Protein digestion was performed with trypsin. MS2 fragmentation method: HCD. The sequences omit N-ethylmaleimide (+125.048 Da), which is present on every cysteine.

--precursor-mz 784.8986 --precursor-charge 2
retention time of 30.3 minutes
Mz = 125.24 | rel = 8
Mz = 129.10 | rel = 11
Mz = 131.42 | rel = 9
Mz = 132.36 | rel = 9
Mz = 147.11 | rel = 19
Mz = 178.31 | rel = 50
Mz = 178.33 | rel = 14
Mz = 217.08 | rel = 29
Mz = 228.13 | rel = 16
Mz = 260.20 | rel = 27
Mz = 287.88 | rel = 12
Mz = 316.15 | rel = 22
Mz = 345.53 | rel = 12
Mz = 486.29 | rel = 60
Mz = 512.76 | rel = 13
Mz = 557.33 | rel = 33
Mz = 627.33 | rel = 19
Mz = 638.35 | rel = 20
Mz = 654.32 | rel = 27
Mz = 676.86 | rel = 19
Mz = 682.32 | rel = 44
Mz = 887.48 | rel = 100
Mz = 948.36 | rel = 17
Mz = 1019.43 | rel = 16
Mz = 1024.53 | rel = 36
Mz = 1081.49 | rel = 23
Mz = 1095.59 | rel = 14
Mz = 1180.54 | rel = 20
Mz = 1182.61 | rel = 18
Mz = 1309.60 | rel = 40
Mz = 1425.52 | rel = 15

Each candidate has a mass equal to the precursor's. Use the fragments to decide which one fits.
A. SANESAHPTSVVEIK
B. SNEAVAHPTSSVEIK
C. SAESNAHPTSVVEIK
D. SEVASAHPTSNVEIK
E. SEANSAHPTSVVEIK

Option D, SEVASAHPTSNVEIK. The b and y ions that match come to 5 for A, 5 for B, 5 for C, 14 for D and 7 for E.

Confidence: 99%
Explained peaks:
  129.10 y1-H2O
  147.11 y1
  217.08 b2
  260.20 y2
  316.15 b3
  627.33 y12 2+
  654.32 a7
  676.86 y13 2+
  682.32 b7
  887.48 y8
  1024.53 y9
  1081.49 b11
  1095.59 y10
  1180.54 b12
  1182.61 y11
  1309.60 b13